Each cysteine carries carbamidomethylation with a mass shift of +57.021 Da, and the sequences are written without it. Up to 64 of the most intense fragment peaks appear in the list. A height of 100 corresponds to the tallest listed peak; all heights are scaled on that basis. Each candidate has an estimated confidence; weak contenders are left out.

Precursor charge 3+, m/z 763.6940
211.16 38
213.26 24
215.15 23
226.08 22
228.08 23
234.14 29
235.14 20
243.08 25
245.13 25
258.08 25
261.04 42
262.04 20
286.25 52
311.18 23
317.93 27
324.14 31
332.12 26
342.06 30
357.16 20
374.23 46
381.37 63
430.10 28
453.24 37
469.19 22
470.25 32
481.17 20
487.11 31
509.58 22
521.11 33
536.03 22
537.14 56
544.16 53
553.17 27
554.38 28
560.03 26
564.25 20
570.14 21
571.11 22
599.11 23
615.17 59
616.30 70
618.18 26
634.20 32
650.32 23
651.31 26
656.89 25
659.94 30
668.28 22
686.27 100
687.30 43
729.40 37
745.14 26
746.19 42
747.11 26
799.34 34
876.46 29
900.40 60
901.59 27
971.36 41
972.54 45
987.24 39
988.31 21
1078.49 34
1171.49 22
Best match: SSEPDEQTIMEAATIAAYFSK, 99%
Modified residues: none | Theoretical neutral mass: 2288.0518 Da | Share of listed intensity explained: 30% | Bond coverage: 9 of 20 | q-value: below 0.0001 | Protein's organism: Bacillus subtilis | Observed mass: 2288.060 Da | Order not shown by the fragments: S1-I9, E11-A12, Y18-F19, S20-K21
Fragment matches: 234.14 y2 | 544.16 y4 | 615.17 y5 | 686.27 y6 | 799.34 y7 | 900.40 y8 | 971.36 y9 | 1171.49 y11 | 987.24 b9 | 659.94 b12 2+ | 746.19 b14 2+ | 668.28 y6-H2O | 687.30 y6 13C | 901.59 y8 13C | 988.31 b9 13C

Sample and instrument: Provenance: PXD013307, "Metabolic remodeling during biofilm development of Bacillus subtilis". The sample comes from Bacillus subtilis subsp. subtilis NCIB 3610 = ATCC 6051 = DSM 10. The digesting enzyme was trypsin. Fragmented using HCD. MS2 resolution: low (0.5 m/z tolerance).